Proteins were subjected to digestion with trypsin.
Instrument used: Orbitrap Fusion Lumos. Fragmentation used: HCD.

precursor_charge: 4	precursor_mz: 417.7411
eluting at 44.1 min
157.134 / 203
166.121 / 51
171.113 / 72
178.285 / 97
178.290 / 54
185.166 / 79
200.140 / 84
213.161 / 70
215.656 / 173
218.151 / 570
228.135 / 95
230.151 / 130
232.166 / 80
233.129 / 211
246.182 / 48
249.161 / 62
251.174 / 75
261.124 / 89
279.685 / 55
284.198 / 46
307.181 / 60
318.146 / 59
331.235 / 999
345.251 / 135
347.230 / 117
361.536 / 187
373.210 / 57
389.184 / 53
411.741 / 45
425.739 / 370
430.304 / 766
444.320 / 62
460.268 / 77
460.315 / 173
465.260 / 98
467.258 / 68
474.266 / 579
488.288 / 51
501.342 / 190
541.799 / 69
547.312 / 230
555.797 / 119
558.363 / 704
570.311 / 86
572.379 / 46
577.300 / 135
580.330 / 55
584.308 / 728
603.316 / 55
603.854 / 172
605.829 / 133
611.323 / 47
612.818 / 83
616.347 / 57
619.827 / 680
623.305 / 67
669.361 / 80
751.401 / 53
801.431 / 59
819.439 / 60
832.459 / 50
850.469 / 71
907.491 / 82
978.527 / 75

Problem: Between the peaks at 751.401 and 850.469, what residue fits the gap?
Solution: The gap amounts to 99.068; the matching residue is valine (V) at residue mass 99.068.

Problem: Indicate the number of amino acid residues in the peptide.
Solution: 15 residues long.

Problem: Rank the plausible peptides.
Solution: TKE(+14.02)SYKVPYGAVLAK [fairly high]

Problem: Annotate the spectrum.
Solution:
  166.12 y3^2+
  171.11 int AV
  185.17 int VL-CO
  200.14 y2-H2O
  213.16 int VL
  215.66 y4^2+
  218.15 y2
  228.14 int GAV
  230.15 b2
  233.13 int PY-CO
  251.17 y5^2+
  261.12 int PY
  279.69 y6^2+
  284.20 int AVL
  318.15 int PYG
  331.24 y3
  373.21 b3
  389.18 int PYGA
  425.74 b7^2+
  430.30 y4
  465.26 b8-H2O^2+
  474.27 b8^2+
  488.29 int YKVP
  501.34 y5
  555.80 b9^2+
  558.36 y6
  584.31 b10^2+
  619.83 b11^2+
  623.31 b5
  669.36 b12^2+
  751.40 b6
  832.46 b7-H2O
  850.47 b7

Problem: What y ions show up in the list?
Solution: y2, y3, y4, y5 and y6.

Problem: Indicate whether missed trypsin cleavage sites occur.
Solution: It contains 2, located after K2 and K6.

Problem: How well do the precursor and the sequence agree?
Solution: The calculated m/z comes out at 417.7396, for an error of +3.5 ppm.